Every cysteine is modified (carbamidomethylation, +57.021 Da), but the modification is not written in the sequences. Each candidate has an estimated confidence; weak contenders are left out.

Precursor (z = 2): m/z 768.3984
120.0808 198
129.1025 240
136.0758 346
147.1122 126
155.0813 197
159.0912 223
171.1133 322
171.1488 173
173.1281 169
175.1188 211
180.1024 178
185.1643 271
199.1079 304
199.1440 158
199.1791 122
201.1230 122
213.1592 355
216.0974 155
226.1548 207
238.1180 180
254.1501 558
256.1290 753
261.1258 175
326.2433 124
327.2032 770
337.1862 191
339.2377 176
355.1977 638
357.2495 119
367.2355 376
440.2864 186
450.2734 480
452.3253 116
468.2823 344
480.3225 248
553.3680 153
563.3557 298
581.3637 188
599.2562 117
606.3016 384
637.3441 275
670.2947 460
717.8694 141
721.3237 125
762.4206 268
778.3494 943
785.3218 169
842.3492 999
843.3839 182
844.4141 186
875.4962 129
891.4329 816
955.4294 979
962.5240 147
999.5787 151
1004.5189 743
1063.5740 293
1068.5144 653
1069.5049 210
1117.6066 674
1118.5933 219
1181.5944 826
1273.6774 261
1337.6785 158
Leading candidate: TPGVLLLGDAYNM[Oxidation]R
How sure: 99%
Other contenders: none
Mods: oxidation on M13; Calculated monoisotopic mass: 1534.7814 Da; Precursor error: +0.6 ppm; Explained intensity: 75%; Bonds covered: 11 of 13; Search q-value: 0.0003; Protein match: Squalene monooxygenase (SMACR_00934, A0A8S8ZTE7); Location: 348-361
Annotated peaks:
842.3492 → y7
955.4294 → y8
778.3494 → y7-CH4SO
1181.5944 → y10
891.4329 → y8-CH4SO
327.2032 → a4
256.1290 → b3
1004.5189 → y9-CH4SO
1117.6066 → y10-CH4SO
1068.5144 → y9
355.1977 → b4
254.1501 → int(PGV)
450.2734 → b5-H2O
670.2947 → y5
606.3016 → y5-CH4SO
367.2355 → int(PGVL)
213.1592 → int(VL)
136.0758 → imm(Y)
468.2823 → b5
171.1133 → a2
199.1079 → b2
563.3557 → b6-H2O
185.1643 → int(VL-CO)
175.1188 → y1
155.0813 → int(PG)
337.1862 → b4-H2O
581.3637 → b6
440.2864 → a5
238.1180 → b3-H2O
785.3218 → y6
1337.6785 → y12
553.3680 → a6
717.8694 → y13++
721.3237 → y6-CH4SO
326.2433 → int(VLL)
599.2562 → y4

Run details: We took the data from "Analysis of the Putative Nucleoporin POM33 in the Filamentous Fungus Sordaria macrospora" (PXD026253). The sample was sourced from Sordaria macrospora. Experimental condition: material: mycelium; medium: biomalt maize medium (BMM), liquid; time: 3 days growth; extract: anti-TagRFP-T pulldown, in-gel tryptic digest. The digest was prepared with trypsin. Instrument of acquisition: Q Exactive HF. Where isotope peaks gave a fragment's charge, it was converted to its singly charged m/z.